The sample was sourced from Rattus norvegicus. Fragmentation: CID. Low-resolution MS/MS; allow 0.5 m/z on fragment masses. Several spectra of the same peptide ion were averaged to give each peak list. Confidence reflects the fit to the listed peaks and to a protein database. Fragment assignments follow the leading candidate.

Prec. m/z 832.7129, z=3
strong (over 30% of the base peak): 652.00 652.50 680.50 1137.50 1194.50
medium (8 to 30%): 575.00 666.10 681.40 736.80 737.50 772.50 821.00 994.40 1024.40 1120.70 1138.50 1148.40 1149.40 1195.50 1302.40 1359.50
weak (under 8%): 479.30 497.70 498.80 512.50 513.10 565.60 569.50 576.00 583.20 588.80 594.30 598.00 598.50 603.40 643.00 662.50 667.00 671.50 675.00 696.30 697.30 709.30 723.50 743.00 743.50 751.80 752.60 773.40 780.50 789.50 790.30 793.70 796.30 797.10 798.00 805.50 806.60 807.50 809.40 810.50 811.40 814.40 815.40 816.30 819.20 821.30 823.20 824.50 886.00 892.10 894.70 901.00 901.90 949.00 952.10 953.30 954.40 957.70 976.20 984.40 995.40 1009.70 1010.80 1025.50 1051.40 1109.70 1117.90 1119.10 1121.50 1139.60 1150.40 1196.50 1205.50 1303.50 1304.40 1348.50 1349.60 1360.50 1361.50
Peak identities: y9+ = 994.40 | y10+ +G = 1051.40 | y11+ +P = 1148.40 | y11++ = 575.00 | y12+ +G = 1205.50 | y13+ +P = 1302.40 | y13++ = 652.00 | y14+ +G = 1359.50 | y14++ = 680.50 | y15++ +L = 736.80 | y16++ +A = 772.50 | b5+ = 583.20 | b6+ +L = 696.30 | b8+ +QE = 953.30 | b9+ +A = 1024.40 | b10+ +L = 1137.50 | b11+ +G = 1194.50 | b13-H2O++ or b13-NH3++ = 666.10 | b6+ 13C = 697.30 | b8+ 13C = 954.40 | y9+ 13C = 995.40 | b9+ 13C = 1025.50 | b10+ 13C = 1138.50 | y11+ 13C = 1149.40 | b11+ 13C = 1195.50 | y13+ 13C = 1303.50 | y14+ 13C = 1360.50
Candidate sequences:
1. THC[+57.0215]LALQEALGPGPGPTSDDGC[+57.0215]SR (99%)
Molecular formula: C101H162N32O38S2
Theoretical neutral mass: 2495.1169 Da
Bonds covered: 10 of 23